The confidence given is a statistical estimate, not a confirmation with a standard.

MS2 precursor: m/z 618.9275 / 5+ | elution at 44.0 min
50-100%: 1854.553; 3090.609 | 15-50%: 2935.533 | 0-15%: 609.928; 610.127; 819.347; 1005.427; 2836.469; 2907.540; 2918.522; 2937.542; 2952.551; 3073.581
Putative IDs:
  RDYLHYIRKYNRFEKRHKNMSVH - 60%
Measured neutral mass: 3089.601 Da
Ion assignments: b21 2836.469 | a22 2907.540 | b22-NH3 2918.522 | b22 2935.533 | prec 3090.609

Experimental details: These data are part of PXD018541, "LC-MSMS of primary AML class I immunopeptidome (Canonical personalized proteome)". The sample material stems from Homo sapiens. Sample details: material: leukemic blasts; clinical group: acute myeloid leukemia; extract: MHC class I peptides. These peptides were analyzed without prior protease digestion. MS used: Q Exactive HF.